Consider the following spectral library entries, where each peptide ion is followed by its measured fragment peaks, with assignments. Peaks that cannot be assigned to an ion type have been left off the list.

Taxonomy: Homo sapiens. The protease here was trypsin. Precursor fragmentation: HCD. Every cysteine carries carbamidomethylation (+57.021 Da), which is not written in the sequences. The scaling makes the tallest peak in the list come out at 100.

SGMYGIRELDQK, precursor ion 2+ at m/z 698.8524
101.072 | 7% imm Q,
104.054 | 45% imm M,
129.103 | 53% y1-H2O,
130.087 | 28% y1-NH3,
136.076 | 24% imm Y,
147.114 | 46% y1,
257.162 | 46% y2-H2O,
258.146 | 81% y2-NH3,
275.173 | 43% y2,
276.103 | 19% b3,
390.198 | 7% y3,
561.304 | 8% y9++,
690.338 | 11% parent-NH3++,
765.371 | 5% b7,
788.433 | 9% y6,
894.418 | 8% b8,
941.515 | 8% y8-NH3,
958.541 | 21% y8,
1007.501 | 9% b9,
1104.574 | 6% y9-NH3,
1121.602 | 13% y9,
1122.531 | 100% b10,
1250.588 | 11% b11,
1251.589 | 15% b11 iso1
Posterior probability: 99%

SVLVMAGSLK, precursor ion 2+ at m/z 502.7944
129.102 | 25% y1-H2O,
130.086 | 16% y1-NH3,
147.113 | 21% y1,
159.113 | 100% a2,
185.165 | 23% int VL-CO,
187.108 | 52% b2,
213.160 | 12% int VL,
260.197 | 10% y2,
300.192 | 15% b3,
347.230 | 8% y3,
404.251 | 13% y4,
475.288 | 22% y5,
606.329 | 44% y6,
705.398 | 23% y7,
818.480 | 23% y8
Posterior probability: 99%

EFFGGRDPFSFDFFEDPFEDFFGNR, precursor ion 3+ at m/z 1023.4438
102.055 | 6% a1,
120.081 | 100% imm F,
175.119 | 9% y1,
217.133 | 11% int PF-CO,
235.108 | 9% int FS,
245.128 | 7% int PF,
249.122 | 22% a2,
263.102 | 7% int FD,
277.119 | 17% b2,
346.182 | 12% y3,
350.133 | 8% int SFD,
392.144 | 9% int FED,
493.254 | 10% y4,
564.759 | 14% y9++,
640.319 | 17% y5,
755.346 | 16% y6,
809.355 | 6% b7,
884.386 | 15% y7,
1031.453 | 6% y8,
1035.462 | 7% b9-H2O,
1053.463 | 8% b9,
1128.508 | 60% y9,
1243.535 | 15% y10,
1384.588 | 7% b12-H2O,
1402.600 | 17% b12,
1519.654 | 7% y12,
1549.652 | 6% b13
Posterior probability: 99%